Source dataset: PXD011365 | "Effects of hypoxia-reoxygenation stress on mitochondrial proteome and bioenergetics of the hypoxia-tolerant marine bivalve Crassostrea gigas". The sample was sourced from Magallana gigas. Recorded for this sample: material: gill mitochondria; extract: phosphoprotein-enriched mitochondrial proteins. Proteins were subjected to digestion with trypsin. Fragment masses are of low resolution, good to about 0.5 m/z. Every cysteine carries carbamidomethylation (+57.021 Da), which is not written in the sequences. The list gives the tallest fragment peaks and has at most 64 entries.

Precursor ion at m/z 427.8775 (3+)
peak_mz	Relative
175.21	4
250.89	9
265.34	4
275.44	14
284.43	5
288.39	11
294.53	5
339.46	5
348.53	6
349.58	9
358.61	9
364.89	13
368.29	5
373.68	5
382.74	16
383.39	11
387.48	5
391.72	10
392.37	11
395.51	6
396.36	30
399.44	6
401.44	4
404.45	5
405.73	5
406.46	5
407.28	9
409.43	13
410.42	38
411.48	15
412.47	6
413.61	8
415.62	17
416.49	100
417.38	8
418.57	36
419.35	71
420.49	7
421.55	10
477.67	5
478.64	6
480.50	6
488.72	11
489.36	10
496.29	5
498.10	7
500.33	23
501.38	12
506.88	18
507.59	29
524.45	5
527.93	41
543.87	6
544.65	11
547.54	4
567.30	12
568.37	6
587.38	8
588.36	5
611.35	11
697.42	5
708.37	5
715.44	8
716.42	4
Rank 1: HAQTEQSPDIR
Certainty: 95%
Runners-up: none in contention
Formula: C52H84N18O20; Precursor mass error: -0.2 ppm; Intensity explained: 16%; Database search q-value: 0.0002; Residues whose order the peaks leave open: H1-E5, P8-D9
Marked peaks:
175.21 y1+
250.89 y4++
288.39 y2+
358.61 y6++
382.74 b7-H2O++
391.72 b7++
488.72 b9-H2O++
500.33 y4+
567.30 b5+
568.37 b5+ M+1
587.38 y5+
715.44 y6+
716.42 y6+ M+1